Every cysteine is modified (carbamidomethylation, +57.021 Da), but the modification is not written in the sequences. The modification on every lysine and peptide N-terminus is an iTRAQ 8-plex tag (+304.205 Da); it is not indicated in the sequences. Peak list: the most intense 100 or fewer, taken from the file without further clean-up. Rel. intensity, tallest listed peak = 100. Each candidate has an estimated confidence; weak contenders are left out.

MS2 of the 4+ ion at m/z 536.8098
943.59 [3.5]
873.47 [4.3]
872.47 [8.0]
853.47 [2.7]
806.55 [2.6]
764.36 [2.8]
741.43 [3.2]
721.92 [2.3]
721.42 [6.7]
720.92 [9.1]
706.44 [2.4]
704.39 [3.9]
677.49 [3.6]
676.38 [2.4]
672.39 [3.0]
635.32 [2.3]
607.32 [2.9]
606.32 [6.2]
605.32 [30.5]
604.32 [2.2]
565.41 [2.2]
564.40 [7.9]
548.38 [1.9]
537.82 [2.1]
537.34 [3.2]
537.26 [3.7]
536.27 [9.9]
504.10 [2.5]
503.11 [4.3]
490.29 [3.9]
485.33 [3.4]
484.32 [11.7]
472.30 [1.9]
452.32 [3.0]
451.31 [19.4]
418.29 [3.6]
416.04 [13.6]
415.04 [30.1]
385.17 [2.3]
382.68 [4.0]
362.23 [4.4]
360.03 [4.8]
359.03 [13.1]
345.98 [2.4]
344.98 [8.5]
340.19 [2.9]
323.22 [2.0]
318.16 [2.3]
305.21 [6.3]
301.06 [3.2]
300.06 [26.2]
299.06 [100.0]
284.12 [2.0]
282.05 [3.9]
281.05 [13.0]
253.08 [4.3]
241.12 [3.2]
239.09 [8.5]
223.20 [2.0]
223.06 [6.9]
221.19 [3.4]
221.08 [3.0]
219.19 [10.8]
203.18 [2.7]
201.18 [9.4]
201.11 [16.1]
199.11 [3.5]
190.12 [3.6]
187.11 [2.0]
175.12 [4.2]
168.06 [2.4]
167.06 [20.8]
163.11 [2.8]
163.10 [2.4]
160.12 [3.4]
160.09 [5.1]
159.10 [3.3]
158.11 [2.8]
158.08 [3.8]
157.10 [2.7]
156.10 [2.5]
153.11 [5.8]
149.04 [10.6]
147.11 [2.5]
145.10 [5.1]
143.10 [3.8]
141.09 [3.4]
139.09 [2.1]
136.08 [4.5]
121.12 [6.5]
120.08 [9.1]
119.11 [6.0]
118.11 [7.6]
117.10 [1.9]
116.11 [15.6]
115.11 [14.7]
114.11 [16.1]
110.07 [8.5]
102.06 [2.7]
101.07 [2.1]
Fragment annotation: y1 451.31; y2 564.40; y3 677.49; y5 943.59; y5++ 472.30; y9++ 672.39; y10++ 720.92; b1 362.23; b2 490.29; b3 605.32; b4 704.39; immonium Q 101.07; immonium E 102.06; immonium H 110.07; reporter ion 114.11; reporter ion 115.11; reporter ion 116.11; reporter ion 117.10; reporter ion 118.11; reporter ion 119.11; reporter ion 121.12; y1 iso1 452.32; y2 iso1 565.41; b3 iso1 606.32; b3 iso2 607.32; y10++ iso1 721.42; y10++ iso2 721.92
Sequences that fit:
1. GQDVPGETLHEILK (0.99)
PTMs: only the fixed ones | Chemical formula: C81[13C]14H158N24[15N]2O29 | Theoretical neutral mass: 2143.2098 Da | Protein match: glycerol-3-phosphate dehydrogenase (C7M84_000961, A0A3R7MLU7) | Residues: 787-800 | Taxon: Penaeus vannamei | Measured neutral mass: 2143.210 Da

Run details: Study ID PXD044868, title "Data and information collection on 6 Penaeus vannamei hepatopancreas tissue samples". Sample: Penaeus vannamei. Recorded for this sample: material: hepatopancreas; treatment: white spot syndrome virus infection; time: 12 h post infection. The protease here was trypsin. Source instrument: Q Exactive HF.